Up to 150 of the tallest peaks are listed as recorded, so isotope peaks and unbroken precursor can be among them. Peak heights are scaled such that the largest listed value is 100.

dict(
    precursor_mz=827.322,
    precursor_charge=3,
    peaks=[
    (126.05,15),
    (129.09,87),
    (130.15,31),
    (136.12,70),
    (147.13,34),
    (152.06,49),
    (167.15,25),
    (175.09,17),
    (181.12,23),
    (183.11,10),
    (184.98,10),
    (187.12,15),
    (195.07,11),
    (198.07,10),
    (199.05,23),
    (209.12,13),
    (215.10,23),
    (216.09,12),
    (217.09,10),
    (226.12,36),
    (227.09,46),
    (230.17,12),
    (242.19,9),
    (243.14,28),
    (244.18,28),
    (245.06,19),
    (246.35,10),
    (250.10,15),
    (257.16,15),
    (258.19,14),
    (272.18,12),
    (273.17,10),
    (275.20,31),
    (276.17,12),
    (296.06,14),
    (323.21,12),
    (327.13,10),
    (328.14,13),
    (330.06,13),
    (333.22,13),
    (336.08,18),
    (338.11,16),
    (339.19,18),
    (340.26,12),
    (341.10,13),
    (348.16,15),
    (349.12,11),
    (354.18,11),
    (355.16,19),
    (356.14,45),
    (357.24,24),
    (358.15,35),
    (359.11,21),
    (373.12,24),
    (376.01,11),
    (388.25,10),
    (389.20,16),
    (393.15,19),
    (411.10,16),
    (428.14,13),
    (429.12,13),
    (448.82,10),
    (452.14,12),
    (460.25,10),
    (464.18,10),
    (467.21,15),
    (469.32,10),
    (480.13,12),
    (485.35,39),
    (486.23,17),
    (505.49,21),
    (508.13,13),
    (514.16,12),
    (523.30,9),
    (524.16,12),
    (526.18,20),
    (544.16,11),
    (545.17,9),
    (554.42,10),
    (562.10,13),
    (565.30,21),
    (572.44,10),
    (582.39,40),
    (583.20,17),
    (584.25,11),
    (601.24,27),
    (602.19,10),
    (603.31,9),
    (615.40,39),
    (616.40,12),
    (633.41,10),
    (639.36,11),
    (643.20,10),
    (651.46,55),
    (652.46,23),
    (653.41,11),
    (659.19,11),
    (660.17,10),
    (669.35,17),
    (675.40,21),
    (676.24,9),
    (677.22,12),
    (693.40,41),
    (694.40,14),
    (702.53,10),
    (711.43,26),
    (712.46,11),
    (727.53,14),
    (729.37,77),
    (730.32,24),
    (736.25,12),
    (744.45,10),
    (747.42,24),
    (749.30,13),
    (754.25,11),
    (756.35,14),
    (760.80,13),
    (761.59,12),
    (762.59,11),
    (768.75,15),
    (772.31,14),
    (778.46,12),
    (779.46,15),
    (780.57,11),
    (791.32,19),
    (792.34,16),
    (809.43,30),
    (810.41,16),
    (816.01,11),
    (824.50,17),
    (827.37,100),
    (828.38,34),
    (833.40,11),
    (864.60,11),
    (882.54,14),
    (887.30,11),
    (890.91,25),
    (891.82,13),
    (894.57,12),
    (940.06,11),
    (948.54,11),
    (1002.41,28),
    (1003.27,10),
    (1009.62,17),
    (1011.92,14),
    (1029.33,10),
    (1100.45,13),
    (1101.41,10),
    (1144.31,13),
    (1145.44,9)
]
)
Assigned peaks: y1 +K 147.13 | y2 +K 275.20 | y3 +I 388.25 | y4 +P 485.35 | y4++ 243.14 | y6 +PS(ph) 749.30 | b2 +QD 244.18 | b3 +E 373.12 | y1-H2O 129.09 | y6-H3PO4 651.46 | y8-H3PO4 894.57 | y9-H3PO4 1009.62 | b2-H2O 226.12 | b2-NH3 227.09 | b3-NH3 356.14 | b5-H2O 601.24 | y5-H3PO4 or y9++ 554.42 | b5-H2O iso1 602.19
Interpretation: QDEMDES(ph)DDDLDDKPS(ph)PIKK
Estimated confidence: 99%
Modified residues: phosphorylation on S7 and phosphorylation on S16
Calculated mass: 2478.9387 Da
Share of listed intensity explained: 20%
Bonds covered: 7 of 19
Order not fixed by the main ion series: Q1-D2, M4-K14, P15-S16

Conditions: The material is from Mus musculus. Source instrument: Orbitrap Fusion Lumos. Fragment masses are of low resolution, good to about 0.5 m/z.